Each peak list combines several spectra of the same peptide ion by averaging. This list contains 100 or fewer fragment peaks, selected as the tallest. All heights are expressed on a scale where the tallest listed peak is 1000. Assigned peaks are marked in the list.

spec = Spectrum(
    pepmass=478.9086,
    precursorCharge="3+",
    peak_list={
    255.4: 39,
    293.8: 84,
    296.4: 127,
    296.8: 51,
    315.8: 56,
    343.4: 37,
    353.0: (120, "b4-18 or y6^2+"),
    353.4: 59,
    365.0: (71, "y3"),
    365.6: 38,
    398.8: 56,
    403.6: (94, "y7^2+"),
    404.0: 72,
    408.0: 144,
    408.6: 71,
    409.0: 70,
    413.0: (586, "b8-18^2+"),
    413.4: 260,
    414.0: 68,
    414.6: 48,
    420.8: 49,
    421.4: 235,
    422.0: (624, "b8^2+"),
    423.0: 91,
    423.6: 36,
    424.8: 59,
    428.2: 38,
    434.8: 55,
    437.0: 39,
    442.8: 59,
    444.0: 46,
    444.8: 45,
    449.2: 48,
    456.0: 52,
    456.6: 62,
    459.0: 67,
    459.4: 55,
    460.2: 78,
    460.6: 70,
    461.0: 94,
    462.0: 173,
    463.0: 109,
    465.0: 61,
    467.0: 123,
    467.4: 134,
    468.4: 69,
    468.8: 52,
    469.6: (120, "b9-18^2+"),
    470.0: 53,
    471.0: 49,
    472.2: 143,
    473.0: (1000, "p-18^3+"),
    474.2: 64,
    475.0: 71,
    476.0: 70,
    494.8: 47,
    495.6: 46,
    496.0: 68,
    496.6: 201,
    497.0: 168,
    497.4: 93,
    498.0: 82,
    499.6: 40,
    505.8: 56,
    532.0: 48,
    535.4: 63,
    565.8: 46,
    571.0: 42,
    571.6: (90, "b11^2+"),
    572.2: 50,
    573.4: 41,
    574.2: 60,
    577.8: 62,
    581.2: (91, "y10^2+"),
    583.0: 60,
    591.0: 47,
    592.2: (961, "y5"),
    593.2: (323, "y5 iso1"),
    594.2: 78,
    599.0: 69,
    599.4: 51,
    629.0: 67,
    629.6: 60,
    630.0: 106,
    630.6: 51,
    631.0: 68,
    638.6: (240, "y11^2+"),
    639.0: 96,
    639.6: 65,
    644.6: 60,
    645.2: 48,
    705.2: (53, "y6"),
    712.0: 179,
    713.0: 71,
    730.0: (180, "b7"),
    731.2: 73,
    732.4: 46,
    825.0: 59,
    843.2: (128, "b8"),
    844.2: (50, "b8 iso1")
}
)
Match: GTDPEETILNAFK 99%
Modifications: none | Molecular formula: C63H99N15O23 | Bonds covered: 7 of 12 | Stretches of unproven order: G1-T2, P4-E6, L9-N10, F12-K13

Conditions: Taxon: Danio rerio. Fragmentation = CID. Fragments were measured at unit resolution, so match them within 0.5 m/z.